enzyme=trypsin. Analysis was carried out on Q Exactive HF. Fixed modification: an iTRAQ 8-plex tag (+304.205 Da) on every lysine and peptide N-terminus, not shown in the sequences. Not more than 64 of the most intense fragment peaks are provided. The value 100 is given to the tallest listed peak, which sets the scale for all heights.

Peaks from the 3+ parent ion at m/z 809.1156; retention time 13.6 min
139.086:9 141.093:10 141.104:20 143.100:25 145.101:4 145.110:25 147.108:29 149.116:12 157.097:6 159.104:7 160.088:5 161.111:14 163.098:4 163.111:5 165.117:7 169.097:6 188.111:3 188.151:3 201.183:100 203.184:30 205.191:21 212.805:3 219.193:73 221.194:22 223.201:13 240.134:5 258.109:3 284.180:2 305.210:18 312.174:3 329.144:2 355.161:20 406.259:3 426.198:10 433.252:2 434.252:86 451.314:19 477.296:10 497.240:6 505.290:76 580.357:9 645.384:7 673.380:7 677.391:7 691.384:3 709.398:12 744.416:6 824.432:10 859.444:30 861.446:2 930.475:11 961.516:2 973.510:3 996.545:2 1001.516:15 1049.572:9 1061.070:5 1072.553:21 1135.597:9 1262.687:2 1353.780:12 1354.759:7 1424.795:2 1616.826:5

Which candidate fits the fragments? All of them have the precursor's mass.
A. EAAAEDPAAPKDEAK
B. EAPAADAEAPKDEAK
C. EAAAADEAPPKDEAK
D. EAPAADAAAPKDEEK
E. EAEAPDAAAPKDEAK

D. Matched b and y ions per candidate: 4 for A, 8 for B, 4 for C, 15 for D and 4 for E.

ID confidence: secure
Matched peaks: 434.252: b1, 505.290: b2, 859.444: b6, 1072.553: b9, 355.161: int. PAAD, 451.314: y1, 305.210: tag ion, 1001.516: b8, 1353.780: y6, 709.398: y3, 930.475: b7, 477.296: a2, 426.198: int. PAADA, 824.432: y4, 580.357: y2, 673.380: b4, 645.384: a4, 677.391: y6^2, 744.416: b5, 240.134: int. APA, 691.384: y3-H2O, 258.109: int. AAD, 406.259: a1, 329.144: int. AADA, 996.545: y14^2